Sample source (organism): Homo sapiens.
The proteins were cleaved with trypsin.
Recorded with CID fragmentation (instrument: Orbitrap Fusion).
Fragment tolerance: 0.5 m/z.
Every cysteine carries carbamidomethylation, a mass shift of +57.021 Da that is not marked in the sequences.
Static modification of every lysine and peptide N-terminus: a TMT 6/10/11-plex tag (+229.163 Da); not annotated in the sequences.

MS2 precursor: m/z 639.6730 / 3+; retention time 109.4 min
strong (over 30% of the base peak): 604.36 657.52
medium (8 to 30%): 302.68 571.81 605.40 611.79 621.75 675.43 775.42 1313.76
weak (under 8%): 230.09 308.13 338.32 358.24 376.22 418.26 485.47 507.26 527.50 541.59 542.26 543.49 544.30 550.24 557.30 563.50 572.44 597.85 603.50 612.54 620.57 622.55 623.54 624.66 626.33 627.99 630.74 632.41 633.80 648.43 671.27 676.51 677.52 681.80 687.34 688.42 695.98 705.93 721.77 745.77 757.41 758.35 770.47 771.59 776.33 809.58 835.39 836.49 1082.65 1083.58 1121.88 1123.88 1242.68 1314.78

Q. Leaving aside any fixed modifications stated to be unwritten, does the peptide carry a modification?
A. No modification to report.

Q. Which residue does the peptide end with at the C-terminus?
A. K (lysine).

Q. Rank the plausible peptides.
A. QWSGSPPICAPMK (0.99)

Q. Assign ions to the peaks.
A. 657.52 = b10++; 604.36 = y3; 571.81 = y8++; 775.42 = b5; 302.68 = y3++; 621.75 = b9++; 1313.76 = b10; 675.43 = y4; 605.40 = y3 isotope; 1082.65 = b8; 757.41 = b5-H2O; 835.39 = y5; 507.26 = y2; 633.80 = p-H2O+++; 376.22 = y1; 338.32 = y4++; 418.26 = y5++; 648.43 = b10-H2O++; 776.33 = b5 isotope; 705.93 = b11++; 1242.68 = b9; 1314.78 = b10 isotope; 544.30 = b2; 1083.58 = b8 isotope; 485.47 = b7++; 688.42 = b4; 676.51 = y4 isotope; 836.49 = y5 isotope; 758.35 = b5-H2O isotope

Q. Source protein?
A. Sushi repeat-containing protein SRPX2 (SRPX2, O60687), residues 311 to 323.

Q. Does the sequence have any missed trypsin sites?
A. Zero missed sites.

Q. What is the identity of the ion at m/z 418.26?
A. The ion y5++ gives the peak at m/z 418.26; it corresponds to the last 5 residues (CAPMK), charge 2+.

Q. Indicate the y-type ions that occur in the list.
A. y1, y2, y3, y4, y5 and y8.